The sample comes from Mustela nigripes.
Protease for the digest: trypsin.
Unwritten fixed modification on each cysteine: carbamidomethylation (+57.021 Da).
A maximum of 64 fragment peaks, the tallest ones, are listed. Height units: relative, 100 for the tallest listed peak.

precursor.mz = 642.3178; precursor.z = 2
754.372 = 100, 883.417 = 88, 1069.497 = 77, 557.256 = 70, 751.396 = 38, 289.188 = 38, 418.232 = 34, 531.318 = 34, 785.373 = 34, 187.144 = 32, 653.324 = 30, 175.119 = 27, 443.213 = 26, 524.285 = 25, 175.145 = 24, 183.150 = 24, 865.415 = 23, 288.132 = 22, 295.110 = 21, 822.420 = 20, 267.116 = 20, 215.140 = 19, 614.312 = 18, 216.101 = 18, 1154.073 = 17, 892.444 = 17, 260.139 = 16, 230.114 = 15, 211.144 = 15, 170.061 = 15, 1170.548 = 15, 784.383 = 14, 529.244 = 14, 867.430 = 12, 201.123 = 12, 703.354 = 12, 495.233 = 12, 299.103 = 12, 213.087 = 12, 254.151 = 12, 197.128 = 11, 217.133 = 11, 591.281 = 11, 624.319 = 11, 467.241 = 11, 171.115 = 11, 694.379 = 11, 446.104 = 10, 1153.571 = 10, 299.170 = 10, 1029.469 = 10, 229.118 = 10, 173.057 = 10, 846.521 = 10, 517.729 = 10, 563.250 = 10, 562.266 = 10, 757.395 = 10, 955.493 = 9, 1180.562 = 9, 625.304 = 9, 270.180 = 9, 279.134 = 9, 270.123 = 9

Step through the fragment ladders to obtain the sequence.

In neutral form, the 2+ precursor at m/z 642.3178 has a mass of 1282.621 Da.

y series from the C-terminal end, starting value H2O + H+ (19.018):
y1 175.119: +156.101 = R
y(n) 524.285: +349.166 = an unread stretch
y(n) 653.324: +129.039 = E
y(n) 754.372: +101.048 = T
y(n) 883.417: +129.045 = E
y(n) 1069.497: +186.080 = W
y(n) 1170.548: +101.051 = T
From the last y ion to the intact peptide (MH+): 113.08 = L/I

From these steps alone: LTWETE{349.166}R. I and L are not distinguished.

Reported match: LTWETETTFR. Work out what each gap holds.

349.166 = TTF (calculated 349.164)
Total: 1282.619 Da calculated, 1282.621 Da from the precursor.

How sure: 0.99
Peak labels: 175.119 (y1), 524.285 (y4), 653.324 (y5), 754.372 (y6), 883.417 (y7), 1069.497 (y8), 1170.548 (y9), 215.140 (b2), 865.415 (y7-H2O), 197.128 (b2-H2O), 187.144 (a2)